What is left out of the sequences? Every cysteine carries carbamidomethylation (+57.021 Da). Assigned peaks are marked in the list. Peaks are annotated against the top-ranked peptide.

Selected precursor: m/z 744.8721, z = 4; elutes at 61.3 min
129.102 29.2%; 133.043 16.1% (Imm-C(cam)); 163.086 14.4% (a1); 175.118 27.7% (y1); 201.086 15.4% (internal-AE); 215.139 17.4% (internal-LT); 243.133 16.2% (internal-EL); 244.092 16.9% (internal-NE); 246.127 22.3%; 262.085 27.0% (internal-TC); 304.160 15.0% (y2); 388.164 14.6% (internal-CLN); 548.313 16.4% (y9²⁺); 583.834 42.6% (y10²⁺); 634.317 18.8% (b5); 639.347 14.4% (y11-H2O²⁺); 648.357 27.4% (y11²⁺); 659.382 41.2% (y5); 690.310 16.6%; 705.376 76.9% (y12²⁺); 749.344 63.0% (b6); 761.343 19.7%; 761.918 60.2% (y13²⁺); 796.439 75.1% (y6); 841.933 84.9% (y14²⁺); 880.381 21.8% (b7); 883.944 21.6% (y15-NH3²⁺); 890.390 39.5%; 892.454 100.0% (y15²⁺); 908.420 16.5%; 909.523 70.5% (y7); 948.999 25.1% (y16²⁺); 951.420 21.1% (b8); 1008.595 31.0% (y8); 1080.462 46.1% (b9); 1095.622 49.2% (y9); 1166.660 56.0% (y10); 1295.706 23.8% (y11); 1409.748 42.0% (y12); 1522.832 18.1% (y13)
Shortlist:
  [Carbamyl]-FSKVEDMAELTCLNEASVLHNLKER [secure, 99%]
Mods: carbamylation on the N-terminus | Elemental formula: C126H206N36O43S2 | Theoretical neutral mass: 2975.4481 Da | Precursor mass error: +3.8 ppm | Matched intensity: 90% | Bonds covered: 18 of 24 | Protein match: Myosin-9 (MYH9, P35579) | Residues: 80-104 | Taxon: Homo sapiens | Precursor neutral mass: 2975.459 Da | Order not shown by the fragments: F1-E5, N21-K23

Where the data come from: The analysed material came from Homo sapiens. Recorded for this sample: clinical group: histologically normal; time: fetal; material: testis; extract: basic reversed-phase peptide fractionation; method: basic reversed-phase fractionation, LTQ Orbitrap Elite; fraction: 28. The protease here was trypsin. Fragmented using HCD.